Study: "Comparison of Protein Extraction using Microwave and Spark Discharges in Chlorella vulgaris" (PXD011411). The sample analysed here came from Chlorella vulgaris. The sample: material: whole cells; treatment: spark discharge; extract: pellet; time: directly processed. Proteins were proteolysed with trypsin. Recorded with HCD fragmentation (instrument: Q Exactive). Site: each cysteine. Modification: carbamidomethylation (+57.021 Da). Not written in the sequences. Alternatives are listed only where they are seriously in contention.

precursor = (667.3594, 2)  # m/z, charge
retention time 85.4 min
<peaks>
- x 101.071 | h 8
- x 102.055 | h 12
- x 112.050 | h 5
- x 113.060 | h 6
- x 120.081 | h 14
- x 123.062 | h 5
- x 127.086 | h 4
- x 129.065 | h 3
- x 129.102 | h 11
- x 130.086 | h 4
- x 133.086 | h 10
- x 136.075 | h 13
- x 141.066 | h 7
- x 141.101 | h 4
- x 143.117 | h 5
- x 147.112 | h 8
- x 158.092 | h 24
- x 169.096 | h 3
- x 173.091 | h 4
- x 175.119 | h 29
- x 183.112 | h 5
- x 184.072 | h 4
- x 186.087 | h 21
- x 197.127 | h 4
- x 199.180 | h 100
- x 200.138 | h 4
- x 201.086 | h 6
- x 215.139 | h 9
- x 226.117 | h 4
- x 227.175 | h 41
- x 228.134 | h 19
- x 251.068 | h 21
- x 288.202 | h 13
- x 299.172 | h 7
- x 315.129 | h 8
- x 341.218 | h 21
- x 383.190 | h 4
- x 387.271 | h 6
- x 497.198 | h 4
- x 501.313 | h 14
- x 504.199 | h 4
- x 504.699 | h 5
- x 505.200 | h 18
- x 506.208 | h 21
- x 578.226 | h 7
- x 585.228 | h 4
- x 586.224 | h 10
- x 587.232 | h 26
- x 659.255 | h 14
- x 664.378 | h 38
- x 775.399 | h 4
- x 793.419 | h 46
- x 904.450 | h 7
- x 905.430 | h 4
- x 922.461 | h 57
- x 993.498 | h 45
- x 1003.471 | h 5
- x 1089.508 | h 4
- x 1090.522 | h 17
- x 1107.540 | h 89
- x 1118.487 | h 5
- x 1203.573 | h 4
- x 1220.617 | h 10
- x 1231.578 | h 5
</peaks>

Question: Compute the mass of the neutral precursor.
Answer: By the relation M = (m/z − 1.00728) × 2, M is 1332.704 Da.

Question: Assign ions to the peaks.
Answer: 175.119 -> y1, 288.202 -> y2, 387.271 -> y3, 501.313 -> y4, 664.378 -> y5, 793.419 -> y6, 922.461 -> y7, 993.498 -> y8, 1107.540 -> y9, 1220.617 -> y10, 227.175 -> b2, 341.218 -> b3, 158.092 -> y1-NH3, 904.450 -> y7-H2O, 905.430 -> y7-NH3, 1090.522 -> y9-NH3, 199.180 -> a2, 173.091 -> int(AE-CO), 186.087 -> int(NA), 200.138 -> int(LN-CO), 201.086 -> int(AE), 228.134 -> int(LN), 299.172 -> int(LNA), 315.129 -> int(NAE), 102.055 -> immonium E, 136.075 -> immonium Y

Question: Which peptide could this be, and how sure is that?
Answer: LLNAEEYNVLR, confident, 99%

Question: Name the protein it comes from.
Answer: Peptide-methionine (R)-S-oxide reductase (D9Q98_001625, A0A9D4TVA9), residues 21 to 31.

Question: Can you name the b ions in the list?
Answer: b2 and b3.

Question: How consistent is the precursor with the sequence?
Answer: Compared with the calculated m/z (667.3592), the error amounts to +0.4 ppm.

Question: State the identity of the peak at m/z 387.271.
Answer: The ion observed at m/z 387.271 is y3. It represents the last 3 residues (VLR), charge 1+.